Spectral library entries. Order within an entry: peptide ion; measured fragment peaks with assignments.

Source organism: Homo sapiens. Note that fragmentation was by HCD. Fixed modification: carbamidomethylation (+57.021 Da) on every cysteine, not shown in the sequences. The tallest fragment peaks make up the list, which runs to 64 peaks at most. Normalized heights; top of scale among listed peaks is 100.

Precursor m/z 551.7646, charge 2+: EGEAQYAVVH
110.0720=14.8 H immonium
130.0504=17.5
136.0761=3.2 Y immonium
141.0664=7.6
155.0821=5.5
156.0773=100.0 y1
159.0770=5.0 a2
169.0613=28.2 b2-H2O
173.0927=3.8 EA-CO internal
183.0770=8.1 EA-H2O internal
187.0720=18.0 b2
195.0771=3.0
200.1036=19.4 AQ internal
201.0877=18.1 EA internal
235.1087=8.2 YA internal
237.1353=5.8 y2-H2O
247.1082=3.2
255.1460=66.9 y2
258.1088=5.7 GEA internal
270.1092=18.8
280.0938=3.1
292.1300=3.7 QY internal
298.1042=74.2 b3-H2O
311.1361=8.0
316.1151=15.6 b3
323.1359=34.2
334.1771=19.3 YAV internal
341.1462=7.5
346.1412=4.1
349.6856=10.6
351.1309=11.6
354.2147=28.0 y3
363.1670=6.7 AQY internal
368.1572=3.5
369.1414=38.4 b4-H2O
385.6966=4.9 y7-NH3^2
386.1647=13.0
387.1548=2.8 b4
405.2523=3.9
417.2175=5.7
425.2519=44.1 y4
433.2460=5.9 YAVV internal
434.2023=4.3 AQYA internal
444.2260=3.6
445.2099=10.4
462.2355=6.8 QYAV internal
479.1889=4.4
497.2010=13.0 b5-H2O
513.2797=3.5
533.2716=7.0
543.2986=3.4
544.2874=2.8
561.3047=4.5
570.3032=3.2
588.3161=73.6 y5
632.3458=3.0
660.2642=7.3 b6-H2O
698.3646=7.0
699.3492=34.4 y6-NH3
716.3741=14.0 y6
770.3837=4.2 y7-NH3
787.4123=23.2 y7
916.4568=3.3 y8
973.4650=3.3
Chance of being right: 99%

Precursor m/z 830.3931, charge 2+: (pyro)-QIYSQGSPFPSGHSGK
136.0762=64.9 Y immonium
185.1654=10.1
204.1348=8.0 y2
213.1603=8.7
216.0989=18.2 SQ internal
223.1083=12.3 YS-CO internal
233.0932=3.9 YS-H2O internal
240.0990=4.3
251.1029=3.7 YS internal
258.1106=4.0
273.1211=4.7 SQG internal
291.1690=17.2 y3
294.9524=8.9
360.1923=7.1 a3
361.1505=8.1
379.1667=9.3
388.1880=27.9 b3
428.2258=9.5 y4
457.2110=18.4 b4-H2O
474.2359=8.3
475.2189=24.6 b4
485.2490=10.8 y5
492.2464=8.2 IYSQ internal
572.2854=4.0 y6
581.2703=4.8
584.7767=4.3 y12-NH3^2
585.2716=15.9 b5-H2O
603.2815=12.6 b5
610.2787=3.6
636.8037=7.9 y13^2
651.3215=16.7 y7-H2O
660.3002=27.1 b6
669.3341=99.5 y7
685.3088=3.7 b13^2
702.3231=3.6
706.8356=12.3
719.3377=4.5 a7
721.3408=7.4
729.3205=9.3 b7-H2O
747.3315=7.7 b7
812.3771=4.2
812.8904=4.7
813.3906=9.9
816.3986=8.7 y8
821.3929=9.6 precursor-H2O^2
821.8849=11.6 precursor-NH3^2
832.2757=15.7
850.3794=10.6
895.4360=6.9 y9-H2O
896.4536=3.5
913.4565=100.0 y9
963.4688=3.9
964.4652=4.4
1000.4883=22.9 y10
1039.5038=11.3 y11-H2O
1057.5096=51.5 y11
1078.5045=13.7
1168.5497=8.6 y12-NH3
1185.5713=3.8 y12
1191.5686=9.7
1254.6166=7.0
1272.6106=4.6 y13
1273.5912=3.8
1457.6547=3.5
Chance of being right: 99%

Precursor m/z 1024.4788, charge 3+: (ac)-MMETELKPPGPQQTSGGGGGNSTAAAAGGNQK
104.0530=36.3 M immonium
129.1020=22.9 y1-H2O
133.0427=5.6
147.1123=9.1 y1
175.1185=16.5
201.0867=12.6
215.1385=9.3
231.0974=12.5 ET internal
242.1860=9.0 LK internal
260.1053=5.2
261.0894=26.8 ME internal
262.1506=15.6
305.0980=26.5 b2
342.1292=8.5
344.1269=25.3
344.1807=5.1 TEL internal
347.1023=9.9
371.2282=13.1 ELK internal
397.2088=14.1
432.2195=5.1
434.1404=41.3 b3
446.2350=4.7 y4
462.2673=10.7
484.3110=4.6
491.1797=9.4 METE internal
500.2141=13.1
503.2564=34.3 y5
517.1776=47.7 b4-H2O
533.3025=16.9
535.1873=24.4 b4
574.2928=31.8 y6
645.3316=21.8 y7
646.2183=100.0 b5-H2O
664.2291=41.1 b5
706.3525=10.1
714.3451=23.4
716.3676=31.4 y8
777.3123=16.1 b6
787.4034=17.2 y9
850.4135=5.2
873.4550=63.5
888.4537=15.5 y10
903.8951=9.4
964.3482=14.9
975.4832=18.1 y11
1004.4610=16.3
1075.0042=9.6 y25-H2O^2
1075.4979=18.4 y25-NH3^2
1084.0072=89.2 y25^2
1085.5345=76.4
1105.5134=10.2
1148.0551=24.8 y26^2
1156.5649=11.2
1203.5721=5.0 y14
1204.5850=9.3
1243.5991=5.5
1269.1217=5.1 y28^2
1319.6383=9.4 y29^2
1320.6431=11.6
1334.6096=5.1
1335.6252=5.4
1374.6176=10.4
1461.6672=5.3 y18
1518.6648=9.9
Chance of being right: 99%

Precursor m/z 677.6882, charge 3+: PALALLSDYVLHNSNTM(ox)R
120.0822=6.5
141.1040=16.1 a2
143.1193=6.2
144.7900=3.7
153.7744=4.2
157.8981=5.0
160.5965=4.5
166.6372=4.7
169.0991=69.8 b2
171.1149=5.6
175.1211=5.3 y1
214.7274=5.6
282.1845=25.2 b3
289.5919=6.1
303.5054=6.5
313.0267=8.3
315.0439=11.1
353.2222=29.5 b4
399.3870=10.6
399.4311=11.0
407.7725=7.9
447.2478=30.1
447.5802=30.3
466.3096=28.7 b5
467.3202=8.8
496.9986=10.9
614.3334=8.3
624.2798=9.2 y5
625.8044=16.6 y10^2
642.3192=9.5
656.6892=14.6
671.3722=11.9
672.0251=26.4 precursor-NH3^3
672.6727=10.1
699.3745=11.4
726.8378=71.0 y12^2
727.3488=37.6
752.3819=11.1
783.3775=100.0 y13^2
807.9344=12.4
839.9252=72.0 y14^2
875.4398=63.9 y15^2
875.9482=75.3 y15^2 isotope
931.9899=66.1 y16^2
932.4800=64.9
967.5121=15.5 y17^2
968.4929=13.0
974.9039=10.8
Chance of being right: 99%

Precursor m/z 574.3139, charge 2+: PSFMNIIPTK
110.0714=2.4
120.0811=30.1 F immonium
123.0058=2.1
129.1026=8.1 y1-H2O
130.0866=4.0 y1-NH3
133.0866=12.4
136.0763=2.8
143.1191=2.8
147.1131=8.2 y1
157.0977=17.9 a2
157.1335=4.8
159.6023=2.7
160.0806=2.4
166.0862=4.8
167.0820=6.7 b2-H2O
175.1196=5.3
185.0927=17.4 b2
187.1462=3.9
199.1078=3.3 PT internal
199.1814=3.4
204.1355=3.5
205.1193=2.7
211.1084=3.1
246.1582=13.4
248.1630=5.7 y2
299.1388=2.9
314.1498=6.3 b3-H2O
327.2031=7.3 y3-H2O
332.1628=8.6 b3
345.2146=100.0 y3
367.2343=4.4
410.1658=4.8
413.2663=3.4
442.2104=3.3
458.2990=16.7 y4
477.5007=3.4
523.2529=6.0
560.2181=6.2 b5-NH3
674.3773=4.1
685.4276=7.9 y6
690.3321=6.9 b6
786.3934=4.8 b7-NH3
816.4729=16.5 y7
860.4363=4.3
963.5380=22.0 y8
1050.5745=24.0 y9
1051.5618=7.3
1075.2156=4.8
Chance of being right: 99%